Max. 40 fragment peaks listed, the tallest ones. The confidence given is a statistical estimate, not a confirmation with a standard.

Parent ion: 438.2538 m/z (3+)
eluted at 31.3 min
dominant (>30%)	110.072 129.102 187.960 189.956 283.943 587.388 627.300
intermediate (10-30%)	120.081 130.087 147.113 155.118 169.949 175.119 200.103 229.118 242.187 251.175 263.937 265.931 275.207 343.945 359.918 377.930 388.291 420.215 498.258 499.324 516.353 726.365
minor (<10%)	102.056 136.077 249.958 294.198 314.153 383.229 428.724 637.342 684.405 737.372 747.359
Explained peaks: 147.113 [y1 +K], 275.207 [y2 +K], 388.291 [y3 +L], 516.353 [y4 +Q], 587.388 [y5 +A], 294.198 [y5^2], 383.229 [b3 +[Delta:H(2)C(2)]-LKD], 498.258 [b4 +D], 627.300 [b5 +E], 314.153 [b5^2], 726.365 [b6 +V], 129.102 [y1-H2O], 130.087 [y1-NH3], 499.324 [y4-NH3], 251.175 [b2-NH3], 102.056 [immonium E]
Assignment: [Delta:H(2)C(2)]-LKDDEVAQLKK - 85%
Mods: an acetaldehyde adduct on the N-terminus
Monoisotopic mass: 1311.7398 Da
Bond coverage: 8 of 10
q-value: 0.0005
Protein match: L-lactate dehydrogenase B chain (LDHB, P07195)
Protein positions: 309-319
Residues whose order the peaks leave open: L1-D3

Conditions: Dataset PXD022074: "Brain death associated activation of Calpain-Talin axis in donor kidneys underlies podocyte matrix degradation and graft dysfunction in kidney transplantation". The sample was obtained from Homo sapiens. The study asks whether proteolytic degradation of podocyte cytoskeletal proteins in kidneys donated after brain death relates to post-transplant graft dysfunction. Pooled donor kidney biopsies from suboptimal and good outcome groups were separated by SDS-PAGE, and gel lanes were cut into slices for protein topography and migration analysis (PROTOMAP). Each pool was run in two aliquot lanes. Sample details: run type: fraction series; material: kidney cortex biopsy, pooled; fraction: gel slice 17. enzyme=trypsin. MS instrument: Q Exactive HF.